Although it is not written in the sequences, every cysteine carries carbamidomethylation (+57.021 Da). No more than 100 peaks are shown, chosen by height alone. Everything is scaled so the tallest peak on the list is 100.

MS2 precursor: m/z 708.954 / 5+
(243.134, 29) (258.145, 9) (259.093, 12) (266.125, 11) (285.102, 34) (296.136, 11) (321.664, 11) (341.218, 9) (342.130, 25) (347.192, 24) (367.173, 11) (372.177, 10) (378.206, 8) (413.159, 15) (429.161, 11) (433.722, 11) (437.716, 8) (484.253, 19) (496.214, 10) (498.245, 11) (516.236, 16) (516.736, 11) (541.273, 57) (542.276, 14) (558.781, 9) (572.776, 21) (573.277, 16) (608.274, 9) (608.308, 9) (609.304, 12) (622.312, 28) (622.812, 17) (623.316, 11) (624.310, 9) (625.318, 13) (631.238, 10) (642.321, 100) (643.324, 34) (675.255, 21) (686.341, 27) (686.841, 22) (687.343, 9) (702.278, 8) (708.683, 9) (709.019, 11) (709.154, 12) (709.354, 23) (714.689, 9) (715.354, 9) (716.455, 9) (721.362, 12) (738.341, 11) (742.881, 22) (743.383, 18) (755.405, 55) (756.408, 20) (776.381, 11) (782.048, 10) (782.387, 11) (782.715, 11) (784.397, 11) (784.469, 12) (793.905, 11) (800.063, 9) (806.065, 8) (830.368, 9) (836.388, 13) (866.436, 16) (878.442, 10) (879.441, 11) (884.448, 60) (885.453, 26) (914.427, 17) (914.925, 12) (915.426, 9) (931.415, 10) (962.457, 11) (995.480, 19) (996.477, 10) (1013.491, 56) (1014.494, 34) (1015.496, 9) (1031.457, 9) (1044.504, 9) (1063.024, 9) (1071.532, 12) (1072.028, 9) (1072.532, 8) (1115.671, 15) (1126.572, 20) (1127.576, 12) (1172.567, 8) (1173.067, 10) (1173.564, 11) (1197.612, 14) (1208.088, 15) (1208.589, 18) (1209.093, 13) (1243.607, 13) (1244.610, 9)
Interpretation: M(+15.99)HQFDKVELVQITKPEDSMAALEELTGHAEK (0.99)
Elemental formula: C153H246N40O52S2; Monoisotopic mass: 3539.7276 Da; Share of listed intensity explained: 80%; Bonds covered: 19 of 30; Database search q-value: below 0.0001; Source protein: Serine--tRNA ligase (serS, B6ENN5); Species: Aliivibrio salmonicida; Residues whose order the peaks leave open: M1-H2, F4-D5, K6-E8, T13-K14, P15-S18, M19-A20, A29-K31
Peak annotations: [(347.192, "y3"), (484.253, "y4"), (541.273, "y5"), (642.321, "y6"), (321.664, "y6^2+"), (755.405, "y7"), (378.206, "y7^2+"), (884.448, "y8"), (1013.491, "y9"), (1126.572, "y10"), (1197.612, "y11"), (914.427, "y17^2+"), (285.102, "b2"), (413.159, "b3"), (675.255, "b5"), (1031.457, "b8"), (516.236, "b8^2+"), (572.776, "b9^2+"), (1243.607, "b10"), (622.312, "b10^2+"), (686.341, "b11^2+"), (742.881, "b12^2+"), (1071.532, "b18^2+"), (714.689, "b18^3+"), (1172.567, "b20^2+"), (782.048, "b20^3+"), (1208.088, "b21^2+"), (258.145, "y2-H2O"), (624.310, "y6-H2O"), (866.436, "y8-H2O"), (433.722, "y8-H2O^2+"), (995.480, "y9-H2O"), (498.245, "y9-H2O^2+"), (784.397, "b13-H2O^2+"), (243.134, "internal EL"), (259.093, "internal EE"), (266.125, "internal HQ"), (296.136, "internal TGH"), (341.218, "internal LVQ"), (342.130, "internal PED"), (367.173, "internal TGHA"), (372.177, "internal LEE"), (429.161, "internal PEDS"), (631.238, "internal PEDSMA"), (516.736, "b8^2+ isotope"), (542.276, "y5 isotope"), (573.277, "b9^2+ isotope"), (622.812, "b10^2+ isotope"), (623.316, "b10^2+ 2nd isotope"), (643.324, "y6 isotope"), (686.841, "b11^2+ isotope"), (687.343, "b11^2+ 2nd isotope"), (743.383, "b12^2+ isotope"), (756.408, "y7 isotope"), (782.387, "b20^3+ isotope"), (782.715, "b20^3+ 2nd isotope"), (885.453, "y8 isotope"), (914.925, "y17^2+ isotope"), (915.426, "y17^2+ 2nd isotope"), (996.477, "y9-H2O isotope"), (1014.494, "y9 isotope"), (1015.496, "y9 2nd isotope"), (1072.028, "b18^2+ isotope"), (1072.532, "b18^2+ 2nd isotope"), (1127.576, "y10 isotope"), (1173.067, "b20^2+ isotope"), (1173.564, "b20^2+ 2nd isotope"), (1208.589, "b21^2+ isotope"), (1209.093, "b21^2+ 2nd isotope"), (1244.610, "b10 isotope")]

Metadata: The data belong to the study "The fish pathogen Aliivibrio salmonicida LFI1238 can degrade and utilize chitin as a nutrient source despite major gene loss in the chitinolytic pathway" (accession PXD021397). The biological source of the sample is Aliivibrio salmonicida LFI1238. Recorded for this sample: strain: LFI1238; medium: minimal medium with 1% beta-chitin as sole carbon source; time: mid-exponential phase. enzyme=trypsin. Measured on Q Exactive (HCD).